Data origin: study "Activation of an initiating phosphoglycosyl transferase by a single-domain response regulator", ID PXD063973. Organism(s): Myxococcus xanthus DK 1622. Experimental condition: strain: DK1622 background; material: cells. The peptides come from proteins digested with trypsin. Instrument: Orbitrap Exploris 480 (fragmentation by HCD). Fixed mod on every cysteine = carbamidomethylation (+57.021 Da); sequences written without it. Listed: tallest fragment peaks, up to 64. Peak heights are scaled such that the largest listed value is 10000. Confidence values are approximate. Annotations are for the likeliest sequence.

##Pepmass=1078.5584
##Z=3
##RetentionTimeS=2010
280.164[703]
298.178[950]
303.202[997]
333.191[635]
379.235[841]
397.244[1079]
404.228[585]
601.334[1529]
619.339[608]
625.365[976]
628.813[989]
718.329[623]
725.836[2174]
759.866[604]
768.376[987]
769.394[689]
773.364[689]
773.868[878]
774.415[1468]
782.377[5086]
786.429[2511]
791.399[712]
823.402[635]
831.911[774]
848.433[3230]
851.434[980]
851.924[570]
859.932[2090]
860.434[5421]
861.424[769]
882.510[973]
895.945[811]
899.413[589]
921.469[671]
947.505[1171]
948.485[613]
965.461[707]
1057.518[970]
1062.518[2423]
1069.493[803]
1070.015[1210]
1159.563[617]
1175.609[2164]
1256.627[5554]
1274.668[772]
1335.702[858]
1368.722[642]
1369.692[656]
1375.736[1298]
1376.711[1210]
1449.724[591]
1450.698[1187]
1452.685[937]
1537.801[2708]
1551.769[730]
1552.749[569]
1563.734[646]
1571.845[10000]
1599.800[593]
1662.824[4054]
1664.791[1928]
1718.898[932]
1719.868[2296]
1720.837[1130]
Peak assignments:
m/z 303.202: y3 +VGK
m/z 791.399: y7
m/z 848.433: y8 +G
m/z 947.505: y9 +V
m/z 1062.518: y10 +D
m/z 1175.609: y11 +I
m/z 1274.668: y12 +V
m/z 1375.736: y13 +T
m/z 1571.845: y15 +PV
m/z 786.429: y15++
m/z 774.415: b7
m/z 921.469: b8 +F
m/z 725.836: b13++
m/z 1563.734: b14 +L
m/z 782.377: b14++
m/z 1662.824: b15 +V
m/z 831.911: b15++
m/z 1335.702: y25-NH3++
m/z 773.364: b14-H2O++
m/z 773.868: b14-NH3++
m/z 823.402: b15-NH3++
m/z 280.164: PVT-H2O internal
m/z 298.178: PVT internal
m/z 397.244: VPVT internal
Sequence: KIGM[Oxidation]TQVFNDEGNLVPVTVIDVGTCQVVGK
Certainty: fairly confident
Mods: oxidation on M4
Calculated monoisotopic mass: 3232.6472 Da
Backbone bonds with an ion: 13 of 29
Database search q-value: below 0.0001
From protein: Large ribosomal subunit protein uL3 (rplC, Q1D706)
Residues: 8-37
Species: Myxococcus xanthus
Residues the ladder does not order: K1-V7, N9-N13, P16-V17, T24-V27, V28-K30